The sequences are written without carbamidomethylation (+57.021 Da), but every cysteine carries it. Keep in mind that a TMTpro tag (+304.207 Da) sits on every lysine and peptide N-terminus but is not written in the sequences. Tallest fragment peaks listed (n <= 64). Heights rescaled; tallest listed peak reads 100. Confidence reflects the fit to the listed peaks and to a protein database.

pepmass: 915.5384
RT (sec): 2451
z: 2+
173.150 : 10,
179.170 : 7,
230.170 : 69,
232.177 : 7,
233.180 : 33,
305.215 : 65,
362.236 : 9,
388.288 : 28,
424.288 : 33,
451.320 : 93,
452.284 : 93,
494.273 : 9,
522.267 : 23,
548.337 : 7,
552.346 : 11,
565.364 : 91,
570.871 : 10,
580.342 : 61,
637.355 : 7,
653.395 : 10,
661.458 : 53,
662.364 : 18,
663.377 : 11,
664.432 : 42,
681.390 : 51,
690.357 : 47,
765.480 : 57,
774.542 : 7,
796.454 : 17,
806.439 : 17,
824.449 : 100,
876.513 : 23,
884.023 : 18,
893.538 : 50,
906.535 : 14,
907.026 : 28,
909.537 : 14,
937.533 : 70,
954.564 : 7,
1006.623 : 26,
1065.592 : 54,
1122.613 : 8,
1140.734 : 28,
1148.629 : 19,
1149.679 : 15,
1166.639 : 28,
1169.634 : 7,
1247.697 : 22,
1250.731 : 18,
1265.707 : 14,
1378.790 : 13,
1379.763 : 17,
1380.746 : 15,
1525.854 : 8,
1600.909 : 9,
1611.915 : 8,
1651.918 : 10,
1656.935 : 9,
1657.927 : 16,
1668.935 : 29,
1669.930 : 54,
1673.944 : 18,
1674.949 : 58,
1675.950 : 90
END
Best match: FQTE[Methyl]IQTVNK (prob. 0.90)
Chemical formula: C70[13C]14H138N16[15N]4O24
Monoisotopic mass: 1829.0544 Da
Matched intensity: 62%
Backbone bonds with an ion: 9 of 9
Source protein: Aspartate--tRNA ligase, cytoplasmic (DARS1, P14868)
Protein positions: 321-330
Protein's organism: Homo sapiens
Precursor neutral mass: 1829.062 Da
Residues whose order the peaks leave open: none
Fragment matches: 305.215 cleaved tag, 424.288 a1, 451.320 y1, 452.284 b1, 548.337 y2-NH3, 552.346 a2, 565.364 y2, 580.342 b2, 653.395 a3, 663.377 b3-H2O, 664.432 y3, 681.390 b3, 765.480 y4, 796.454 a4, 806.439 b4-H2O, 824.449 b4, 876.513 y5-NH3, 893.538 y5, 906.535 precursor-H2O²⁺, 907.026 precursor-NH3²⁺, 909.537 a5, 937.533 b5, 1006.623 y6, 1065.592 b6, 1148.629 b7-H2O, 1149.679 y7, 1166.639 b7, 1247.697 b8-H2O, 1250.731 y8, 1265.707 b8, 1378.790 y9, 1379.763 b9

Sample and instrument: The specimen is from Homo sapiens. Sample conditions: material: cells; health: childhood B cell precursor acute lymphoblastic leukemia; extract: soluble protein after heat treatment; fraction: 56. Proteins were proteolysed with trypsin. Fragmentation was carried out by HCD, with Q Exactive HF as the instrument.